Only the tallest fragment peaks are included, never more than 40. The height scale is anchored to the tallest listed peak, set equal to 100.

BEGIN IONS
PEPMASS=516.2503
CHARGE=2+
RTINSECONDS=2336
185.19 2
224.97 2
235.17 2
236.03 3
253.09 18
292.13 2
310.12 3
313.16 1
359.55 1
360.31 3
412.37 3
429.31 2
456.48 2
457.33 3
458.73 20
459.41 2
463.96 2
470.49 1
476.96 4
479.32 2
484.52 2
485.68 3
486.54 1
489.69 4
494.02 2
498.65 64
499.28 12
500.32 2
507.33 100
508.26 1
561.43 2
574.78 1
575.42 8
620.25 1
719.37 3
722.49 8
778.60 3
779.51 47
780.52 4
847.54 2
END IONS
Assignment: DHGFYVQR(+10.01), probability 99%
Modifications: a heavy SILAC label on R8 | Elemental formula: C40[13C]6H64N10[15N]4O13 | Share of listed intensity explained: 64% | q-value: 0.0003 | From protein: Uncharacterized protein (NWMN_0347, A0A0H3K6W6) | Residues: 48-55 | Precursor neutral mass: 1030.486 Da | Order not shown by the fragments: none
Assigned peaks: 185.19 (y(1)); 253.09 (b(2)); 310.12 (b(3)); 360.31 (b(6) 2+); 412.37 (y(3)); 457.33 (b(4)); 458.73 (y(7) 2+); 507.33 (parent-H2O 2+); 575.42 (y(4)); 719.37 (b(6)); 722.49 (y(5)); 779.51 (y(6)); 780.52 (y(6) isotope)

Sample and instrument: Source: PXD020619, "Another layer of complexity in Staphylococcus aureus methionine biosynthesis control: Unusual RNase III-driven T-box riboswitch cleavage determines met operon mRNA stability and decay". The sample originates from Staphylococcus aureus subsp. aureus str. Newman. Cleaved with trypsin. Tandem mass spectra were obtained by CID. MS2 resolution: low (0.5 m/z tolerance).